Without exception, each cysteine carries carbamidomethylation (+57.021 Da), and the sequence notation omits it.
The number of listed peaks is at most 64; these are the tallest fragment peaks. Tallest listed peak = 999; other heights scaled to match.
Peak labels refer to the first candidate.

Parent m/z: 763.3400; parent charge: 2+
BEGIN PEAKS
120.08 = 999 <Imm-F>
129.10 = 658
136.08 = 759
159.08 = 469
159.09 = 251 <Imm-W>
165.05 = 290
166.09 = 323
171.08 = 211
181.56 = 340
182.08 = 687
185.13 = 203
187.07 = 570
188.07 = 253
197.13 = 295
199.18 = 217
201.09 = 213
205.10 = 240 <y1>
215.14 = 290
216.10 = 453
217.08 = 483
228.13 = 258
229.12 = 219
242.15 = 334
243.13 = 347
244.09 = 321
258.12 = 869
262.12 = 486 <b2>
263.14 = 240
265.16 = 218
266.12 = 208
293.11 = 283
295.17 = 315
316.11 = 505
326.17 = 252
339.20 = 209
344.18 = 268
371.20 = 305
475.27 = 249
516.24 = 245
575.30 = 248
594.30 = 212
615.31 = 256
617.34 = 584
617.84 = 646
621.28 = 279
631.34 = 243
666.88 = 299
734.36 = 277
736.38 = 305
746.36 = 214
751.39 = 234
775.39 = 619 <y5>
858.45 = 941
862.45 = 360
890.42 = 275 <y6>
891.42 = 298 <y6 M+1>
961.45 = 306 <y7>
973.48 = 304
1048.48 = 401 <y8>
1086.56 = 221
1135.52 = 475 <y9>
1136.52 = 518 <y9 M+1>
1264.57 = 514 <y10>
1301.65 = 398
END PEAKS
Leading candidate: FNESSADWREVW
Confidence: 0.99
PTMs: none; Chemical formula: C69H92N18O22; Share of listed intensity explained: 23%; Cleavages seen: 7 of 11; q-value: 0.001; Protein's organism: Homo sapiens

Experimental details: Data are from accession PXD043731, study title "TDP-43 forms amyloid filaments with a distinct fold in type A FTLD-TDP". The sample was obtained from Homo sapiens. The protease used was chymotrypsin. Instrument and fragmentation method: Orbitrap Eclipse, HCD.